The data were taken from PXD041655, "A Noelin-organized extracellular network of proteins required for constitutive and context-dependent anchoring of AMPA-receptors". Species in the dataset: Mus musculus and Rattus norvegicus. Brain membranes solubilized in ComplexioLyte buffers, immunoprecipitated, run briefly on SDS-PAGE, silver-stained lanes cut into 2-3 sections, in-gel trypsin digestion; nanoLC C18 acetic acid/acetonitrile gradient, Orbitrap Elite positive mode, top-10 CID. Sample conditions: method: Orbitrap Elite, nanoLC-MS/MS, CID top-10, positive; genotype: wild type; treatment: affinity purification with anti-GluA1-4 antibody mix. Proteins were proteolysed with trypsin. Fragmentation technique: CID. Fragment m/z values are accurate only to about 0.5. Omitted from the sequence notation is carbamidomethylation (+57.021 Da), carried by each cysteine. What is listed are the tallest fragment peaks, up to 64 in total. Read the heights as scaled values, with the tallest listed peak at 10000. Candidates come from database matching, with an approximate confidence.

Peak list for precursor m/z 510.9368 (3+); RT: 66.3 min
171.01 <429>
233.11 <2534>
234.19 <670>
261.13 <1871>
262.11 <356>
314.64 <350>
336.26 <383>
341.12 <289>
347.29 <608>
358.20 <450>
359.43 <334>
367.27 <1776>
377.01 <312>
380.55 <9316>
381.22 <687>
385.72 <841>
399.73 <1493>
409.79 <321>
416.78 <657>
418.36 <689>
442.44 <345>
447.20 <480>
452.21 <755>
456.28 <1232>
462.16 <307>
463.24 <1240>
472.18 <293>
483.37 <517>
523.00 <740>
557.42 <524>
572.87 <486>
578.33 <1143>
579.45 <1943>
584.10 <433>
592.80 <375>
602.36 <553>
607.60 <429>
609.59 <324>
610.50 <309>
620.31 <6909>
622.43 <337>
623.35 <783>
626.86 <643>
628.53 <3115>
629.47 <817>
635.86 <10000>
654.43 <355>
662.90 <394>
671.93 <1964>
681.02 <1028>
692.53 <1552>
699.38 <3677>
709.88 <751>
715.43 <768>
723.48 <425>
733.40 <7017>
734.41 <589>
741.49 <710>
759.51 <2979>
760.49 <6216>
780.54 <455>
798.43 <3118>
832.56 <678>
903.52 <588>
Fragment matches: 347.29 is y3 +AEK, 418.36 is y4 +A, 620.31 is y6 +DS, 733.40 is y7 +L, 367.27 is y7^2+, 832.56 is y8 +V, 416.78 is y8^2+, 903.52 is y9 +A, 572.87 is y11^2+ +LQ, 623.35 is y12^2+ +T, 681.02 is y13^2+ +S[Formyl], 699.38 is b7, 798.43 is b8 +V, 399.73 is b8^2+, 456.28 is b9^2+ +L, 557.42 is b11^2+ +DS, 592.80 is b12^2+ +A, 628.53 is b13^2+ +A, 671.93 is y13-H2O^2+, 734.41 is y7 M+1
Sequence: GLS[Formyl]TLQAVLDSAAEK
Match probability: 0.60
Next best: [Formyl]-GLSTLQAVLDSAAEK (prob. 0.20); GLST[Formyl]LQAVLDSAAEK (prob. 0.05); none of these (prob. 0.15)
Positional isomers that this scan does not fully resolve.
Precursor neutral mass: 1529.789 Da